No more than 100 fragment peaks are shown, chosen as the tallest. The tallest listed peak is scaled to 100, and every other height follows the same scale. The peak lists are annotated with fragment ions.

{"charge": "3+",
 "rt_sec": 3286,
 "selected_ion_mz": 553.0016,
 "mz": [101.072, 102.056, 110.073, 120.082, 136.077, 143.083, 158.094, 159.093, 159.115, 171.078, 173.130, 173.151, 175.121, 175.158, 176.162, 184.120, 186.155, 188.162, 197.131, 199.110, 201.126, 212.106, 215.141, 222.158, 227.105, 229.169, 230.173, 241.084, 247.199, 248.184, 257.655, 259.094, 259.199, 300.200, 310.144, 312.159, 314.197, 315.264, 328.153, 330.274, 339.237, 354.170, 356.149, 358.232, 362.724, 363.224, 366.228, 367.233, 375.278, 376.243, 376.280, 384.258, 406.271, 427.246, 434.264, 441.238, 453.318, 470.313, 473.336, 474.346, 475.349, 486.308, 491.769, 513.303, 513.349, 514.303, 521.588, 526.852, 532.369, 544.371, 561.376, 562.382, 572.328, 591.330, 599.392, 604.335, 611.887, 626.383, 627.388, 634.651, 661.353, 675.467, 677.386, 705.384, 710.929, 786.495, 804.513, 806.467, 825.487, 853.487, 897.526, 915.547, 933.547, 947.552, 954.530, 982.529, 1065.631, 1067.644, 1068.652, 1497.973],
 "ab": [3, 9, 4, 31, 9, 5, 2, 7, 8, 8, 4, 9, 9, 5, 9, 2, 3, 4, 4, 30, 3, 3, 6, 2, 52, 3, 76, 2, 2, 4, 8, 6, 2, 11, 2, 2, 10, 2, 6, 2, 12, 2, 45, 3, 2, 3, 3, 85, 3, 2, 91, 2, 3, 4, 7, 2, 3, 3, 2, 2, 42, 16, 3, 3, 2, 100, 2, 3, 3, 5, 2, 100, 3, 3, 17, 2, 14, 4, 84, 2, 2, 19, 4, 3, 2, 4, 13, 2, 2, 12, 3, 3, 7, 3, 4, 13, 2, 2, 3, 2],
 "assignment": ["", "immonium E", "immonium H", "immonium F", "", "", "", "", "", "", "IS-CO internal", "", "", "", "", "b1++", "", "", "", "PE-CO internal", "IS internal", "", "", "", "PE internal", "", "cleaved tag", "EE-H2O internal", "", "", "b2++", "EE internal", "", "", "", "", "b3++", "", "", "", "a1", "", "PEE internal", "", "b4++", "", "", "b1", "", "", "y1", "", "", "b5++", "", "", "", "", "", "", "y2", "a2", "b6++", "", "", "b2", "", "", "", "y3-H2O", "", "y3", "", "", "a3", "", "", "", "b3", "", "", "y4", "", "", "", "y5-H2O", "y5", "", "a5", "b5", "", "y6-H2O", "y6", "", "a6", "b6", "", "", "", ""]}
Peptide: (+229.16)-HFLPEEISVK(+229.16)
Match confidence: 99%
Also possible: none
Calculated monoisotopic mass: 1655.9652 Da | Explained intensity: 79% | Backbone bonds with an ion: 9 of 9 | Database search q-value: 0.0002 | Observed mass: 1655.983 Da

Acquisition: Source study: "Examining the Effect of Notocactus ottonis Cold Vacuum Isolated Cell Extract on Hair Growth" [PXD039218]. Sample details: organism: Mus musculus; material: skin; treatment: vehicle (propylene glycol, ethanol, water); time: 1 week; fraction: 4. The sample was digested using trypsin. Fragmentation: HCD; instrument: Q Exactive.